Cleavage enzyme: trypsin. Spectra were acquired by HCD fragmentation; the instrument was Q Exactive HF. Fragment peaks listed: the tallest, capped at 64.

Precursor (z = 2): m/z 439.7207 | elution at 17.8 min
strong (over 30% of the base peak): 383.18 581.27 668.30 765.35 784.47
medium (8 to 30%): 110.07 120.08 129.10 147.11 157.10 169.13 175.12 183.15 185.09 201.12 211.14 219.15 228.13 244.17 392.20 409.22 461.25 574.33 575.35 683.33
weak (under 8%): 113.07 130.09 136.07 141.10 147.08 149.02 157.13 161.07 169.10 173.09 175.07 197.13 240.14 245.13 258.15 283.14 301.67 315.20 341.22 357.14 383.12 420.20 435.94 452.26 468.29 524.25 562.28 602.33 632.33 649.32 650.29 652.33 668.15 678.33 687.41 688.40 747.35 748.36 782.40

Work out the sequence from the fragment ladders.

With m/z 439.7207 and charge 2+, the precursor has a neutral mass of 877.427 Da.

y series from the C-terminal end, starting value H2O + H+ (19.018):
y1 175.12: +156.10 = R
y3 409.22: +234.10 = tentatively A + Y, or F + S, or H + P, order unknown
y4 524.25: +115.03 = D
y5 581.27: +57.02 = G
y6 668.30: +87.03 = S
y7 765.35: +97.05 = P
From the last y ion to the intact peptide (MH+): 113.08 = L/I

The steps fix LPSGD[gap 234.10]R, where a mass stands for residues that they leave open. L is written for L/I.

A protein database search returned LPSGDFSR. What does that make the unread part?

234.10 = FS (calculated 234.100)
The whole peptide comes to 877.429 Da, against 877.427 measured.

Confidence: 99%
Peaks accounted for: 175.12 y1 | 409.22 y3 | 524.25 y4 | 581.27 y5 | 668.30 y6 | 765.35 y7 | 383.18 y7²⁺ | 211.14 b2 | 245.13 y2-NH3 | 650.29 y6-H2O | 747.35 y7-H2O | 183.15 a2 | 157.10 int PS-CO | 185.09 int PS | 357.14 int PSGD | 120.08 imm(F)
Probable co-eluting peptide: LPANHPLLTGQR (3+), giving 461.25 y4 | 574.33 y5 | 687.41 y6 | 784.47 y7